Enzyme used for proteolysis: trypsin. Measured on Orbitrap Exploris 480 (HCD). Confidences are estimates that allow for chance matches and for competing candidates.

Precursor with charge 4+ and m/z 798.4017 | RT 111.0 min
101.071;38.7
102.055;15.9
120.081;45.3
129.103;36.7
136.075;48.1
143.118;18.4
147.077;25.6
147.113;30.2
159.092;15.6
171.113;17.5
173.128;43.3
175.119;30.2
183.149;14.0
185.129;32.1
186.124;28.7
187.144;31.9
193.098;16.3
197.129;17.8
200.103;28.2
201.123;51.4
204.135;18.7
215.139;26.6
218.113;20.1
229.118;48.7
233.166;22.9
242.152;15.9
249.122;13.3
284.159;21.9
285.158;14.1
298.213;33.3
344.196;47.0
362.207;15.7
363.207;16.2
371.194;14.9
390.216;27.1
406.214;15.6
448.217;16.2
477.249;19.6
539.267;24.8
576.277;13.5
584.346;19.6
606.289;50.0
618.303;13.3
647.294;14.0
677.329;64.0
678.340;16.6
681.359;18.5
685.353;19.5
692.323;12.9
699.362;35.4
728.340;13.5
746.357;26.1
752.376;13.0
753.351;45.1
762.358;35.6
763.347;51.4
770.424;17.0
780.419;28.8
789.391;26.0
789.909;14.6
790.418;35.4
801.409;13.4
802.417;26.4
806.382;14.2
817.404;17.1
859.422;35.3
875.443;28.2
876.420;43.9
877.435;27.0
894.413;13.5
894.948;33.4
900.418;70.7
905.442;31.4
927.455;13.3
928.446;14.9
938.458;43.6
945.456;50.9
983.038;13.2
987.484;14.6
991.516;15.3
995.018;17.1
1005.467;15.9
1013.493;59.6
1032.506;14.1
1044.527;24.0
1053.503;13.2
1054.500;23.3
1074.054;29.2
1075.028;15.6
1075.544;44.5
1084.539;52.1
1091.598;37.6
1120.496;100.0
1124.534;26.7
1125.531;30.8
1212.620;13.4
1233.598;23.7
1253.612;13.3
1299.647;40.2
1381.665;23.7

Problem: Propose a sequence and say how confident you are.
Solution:
1. ISTSEEVAQVGTISAN[+0.9840]GDKQVGLDIAEAMQK, probability 90%
2. ISTSEEVAQVGTISANGDKQ[+0.9840]VGLDIAEAMQK, probability 10%

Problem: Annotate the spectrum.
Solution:
101.071  Q immonium
102.055  E immonium
129.103  y1-H2O
147.113  y1
173.128  a2
201.123  b2
284.159  b3-H2O
285.158  int(QVG)
371.194  b4-H2O
406.214  y3
477.249  y4
606.289  y5
647.294  b6
677.329  y6
728.340  b7-H2O
746.357  b7
790.418  y7
817.404  b8
859.422  y16^2
894.948  y17^2
905.442  y8
927.455  b9-H2O
938.458  y18^2
945.456  b9
995.018  y19^2
1044.527  b10
1074.054  y21^2
1075.544  y10

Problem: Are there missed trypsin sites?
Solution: Total missed: 1 (after K19).

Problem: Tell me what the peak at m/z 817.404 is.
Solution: It is b8 at m/z 817.404: the first 8 residues (ISTSEEVA), charge 1+.